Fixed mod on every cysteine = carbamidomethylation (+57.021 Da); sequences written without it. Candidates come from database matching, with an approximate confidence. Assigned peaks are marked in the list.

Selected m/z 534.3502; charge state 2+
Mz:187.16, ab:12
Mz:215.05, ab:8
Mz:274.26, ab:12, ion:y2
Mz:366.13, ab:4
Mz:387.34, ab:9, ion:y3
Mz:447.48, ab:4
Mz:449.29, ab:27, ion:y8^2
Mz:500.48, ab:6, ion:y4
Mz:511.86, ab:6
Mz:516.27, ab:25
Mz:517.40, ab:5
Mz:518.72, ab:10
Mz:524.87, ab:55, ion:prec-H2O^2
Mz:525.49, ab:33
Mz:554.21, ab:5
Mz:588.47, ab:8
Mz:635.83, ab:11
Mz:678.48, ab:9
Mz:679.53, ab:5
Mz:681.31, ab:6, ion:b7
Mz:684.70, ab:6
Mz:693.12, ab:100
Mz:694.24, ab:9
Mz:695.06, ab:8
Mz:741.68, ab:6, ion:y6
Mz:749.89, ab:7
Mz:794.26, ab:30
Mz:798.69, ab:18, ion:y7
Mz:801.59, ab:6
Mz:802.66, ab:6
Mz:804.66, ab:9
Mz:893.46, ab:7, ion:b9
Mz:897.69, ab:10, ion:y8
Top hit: AVVGLQILVR (almost certain, 99%)
Monoisotopic mass: 1066.6863 Da
Backbone bonds with an ion: 7 of 9
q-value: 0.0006
Observed mass: 1066.686 Da
Residues the ladder does not order: A1-V2, L5-Q6

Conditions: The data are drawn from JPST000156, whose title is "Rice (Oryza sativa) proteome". Species of origin: Oryza sativa. Sample conditions: material: undifferentiated cultured cells; extract: tryptic digest. Protease: trypsin. The instrument was LTQ Orbitrap. Expect fragment mass errors of up to 0.5 m/z.